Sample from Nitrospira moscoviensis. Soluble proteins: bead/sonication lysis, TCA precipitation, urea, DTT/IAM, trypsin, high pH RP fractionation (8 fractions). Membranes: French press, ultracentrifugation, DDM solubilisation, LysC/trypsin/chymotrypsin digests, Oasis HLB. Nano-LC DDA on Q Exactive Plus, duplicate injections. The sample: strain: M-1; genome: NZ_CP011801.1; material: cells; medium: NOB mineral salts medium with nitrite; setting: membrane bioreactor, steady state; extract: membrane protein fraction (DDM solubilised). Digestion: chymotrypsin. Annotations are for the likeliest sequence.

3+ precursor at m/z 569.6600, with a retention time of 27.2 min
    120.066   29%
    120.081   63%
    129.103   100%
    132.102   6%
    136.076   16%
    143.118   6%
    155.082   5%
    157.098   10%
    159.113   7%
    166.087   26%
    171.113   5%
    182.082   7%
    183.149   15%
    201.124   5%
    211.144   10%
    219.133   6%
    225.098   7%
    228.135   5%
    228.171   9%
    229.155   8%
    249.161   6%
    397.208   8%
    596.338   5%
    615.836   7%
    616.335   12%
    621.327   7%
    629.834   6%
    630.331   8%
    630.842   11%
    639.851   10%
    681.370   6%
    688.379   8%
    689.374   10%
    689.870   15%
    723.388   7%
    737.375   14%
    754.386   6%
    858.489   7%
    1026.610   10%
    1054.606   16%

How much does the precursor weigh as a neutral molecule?
Result 1705.958 Da; calc: (m/z − 1.00728) × 3.

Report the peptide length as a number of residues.
The peptide has 16 residues.

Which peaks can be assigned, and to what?
120.066: y1+
120.081: imm. F
129.103: a2+
157.098: b2+
183.149: internal PI-CO
201.124: y2-H2O+
211.144: internal PI
219.133: y2+
225.098: internal HS
596.338: b11++
630.842: b12-H2O++
639.851: b12++
688.379: b13++
689.374: y12-NH3++
689.870: y12-NH3++ iso1
858.489: b8+
1026.610: a10+
1054.606: b10+

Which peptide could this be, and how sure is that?
1) GVGVERIFPVHSPIVT (prob. 0.99)

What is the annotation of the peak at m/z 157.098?
What appears at m/z 157.098 is b2+, namely the first 2 residues (GV), charge 1+.

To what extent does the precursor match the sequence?
The m/z should be 569.6578 in theory, so the error is +3.9 ppm.